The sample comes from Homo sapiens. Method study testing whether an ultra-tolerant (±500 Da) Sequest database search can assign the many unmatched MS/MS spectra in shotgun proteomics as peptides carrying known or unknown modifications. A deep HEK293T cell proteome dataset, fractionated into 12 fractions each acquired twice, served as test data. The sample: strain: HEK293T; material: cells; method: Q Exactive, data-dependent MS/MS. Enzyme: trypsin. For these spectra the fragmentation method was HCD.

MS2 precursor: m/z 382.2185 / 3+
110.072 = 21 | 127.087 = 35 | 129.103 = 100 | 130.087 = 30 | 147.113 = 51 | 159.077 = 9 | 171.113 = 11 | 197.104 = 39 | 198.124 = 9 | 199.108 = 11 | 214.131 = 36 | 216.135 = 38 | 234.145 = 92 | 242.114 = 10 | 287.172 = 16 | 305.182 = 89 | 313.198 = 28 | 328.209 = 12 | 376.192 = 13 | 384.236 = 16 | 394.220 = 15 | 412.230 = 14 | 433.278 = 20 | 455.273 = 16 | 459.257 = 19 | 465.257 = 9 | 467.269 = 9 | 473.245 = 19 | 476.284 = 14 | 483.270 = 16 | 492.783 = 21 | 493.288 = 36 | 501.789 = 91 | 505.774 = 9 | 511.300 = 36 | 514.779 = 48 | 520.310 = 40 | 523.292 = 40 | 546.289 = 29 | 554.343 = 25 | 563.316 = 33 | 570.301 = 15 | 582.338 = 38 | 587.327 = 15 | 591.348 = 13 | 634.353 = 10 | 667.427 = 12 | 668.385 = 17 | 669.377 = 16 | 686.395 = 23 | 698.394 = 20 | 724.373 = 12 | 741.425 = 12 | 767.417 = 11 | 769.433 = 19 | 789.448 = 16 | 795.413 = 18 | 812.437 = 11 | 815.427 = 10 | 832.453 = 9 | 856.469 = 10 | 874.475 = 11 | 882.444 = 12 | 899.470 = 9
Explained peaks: 129.103 [a2], 130.087 [y1-NH3], 147.113 [y1], 159.077 [internal AS], 171.113 [internal PT-CO], 199.108 [internal PT], 214.131 [internal GR], 216.135 [y2-H2O], 234.145 [y2], 287.172 [y3-H2O], 305.182 [y3], 313.198 [b3], 412.230 [b8-NH3++], 459.257 [y4-NH3], 476.284 [y4], 493.288 [b5-H2O], 511.300 [b5], 514.779 [y10-NH3++], 523.292 [y10++], 546.289 [y5-NH3], 554.343 [a6], 563.316 [y5], 582.338 [b6], 634.353 [y6], 815.427 [y8-NH3], 832.453 [y8]
Hits: {"VGRPTASK(+43.01)ASK": "98%"}
PTMs: carbamylation on K8
Backbone bonds with an ion: 8 of 10
Species: Homo sapiens
Measured neutral mass: 1143.634 Da